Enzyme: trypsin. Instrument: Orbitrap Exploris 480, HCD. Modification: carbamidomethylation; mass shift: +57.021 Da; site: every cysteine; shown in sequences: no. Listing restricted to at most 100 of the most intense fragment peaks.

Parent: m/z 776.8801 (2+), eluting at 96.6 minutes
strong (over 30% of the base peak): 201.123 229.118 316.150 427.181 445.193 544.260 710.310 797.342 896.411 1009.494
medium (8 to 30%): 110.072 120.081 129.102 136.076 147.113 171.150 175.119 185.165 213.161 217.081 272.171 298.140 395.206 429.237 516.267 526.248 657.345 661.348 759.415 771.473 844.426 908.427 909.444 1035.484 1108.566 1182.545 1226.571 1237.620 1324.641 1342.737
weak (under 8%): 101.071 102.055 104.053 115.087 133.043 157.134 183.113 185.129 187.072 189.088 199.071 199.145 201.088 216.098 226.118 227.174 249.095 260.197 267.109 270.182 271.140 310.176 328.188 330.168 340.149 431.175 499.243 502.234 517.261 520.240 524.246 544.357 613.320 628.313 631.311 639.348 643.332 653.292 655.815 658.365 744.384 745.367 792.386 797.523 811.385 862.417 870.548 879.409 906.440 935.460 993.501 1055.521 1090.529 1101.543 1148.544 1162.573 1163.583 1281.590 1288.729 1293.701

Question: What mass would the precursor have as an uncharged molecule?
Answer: The value is 1551.746 Da, the product of (m/z − 1.00728) and 2.

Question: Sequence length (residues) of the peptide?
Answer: Peptide length = 14 residues.

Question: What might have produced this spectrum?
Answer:
1. DISEVIVSGEEGYR: 0.99

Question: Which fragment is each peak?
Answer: 1009.494: y9 | 896.411: y8 | 797.342: y7 | 201.123: a2 | 544.260: b5 | 229.118: b2 | 710.310: y6 | 445.193: b4 | 427.181: b4-H2O | 316.150: b3 | 1108.566: y10 | 217.081: int(SE) | 1324.641: y12 | 175.119: y1 | 298.140: b3-H2O | 657.345: b6 | 526.248: b5-H2O | 429.237: int(ISEV) | 185.165: int(VI-CO) | 136.076: Y immonium | 516.267: a5 | 213.161: int(VI) | 395.206: y3 | 524.246: y4 | 653.292: y5 | 199.071: int(SE-H2O) | 189.088: int(SE-CO) | 102.055: E immonium | 187.072: int(GE) | 330.168: int(ISE)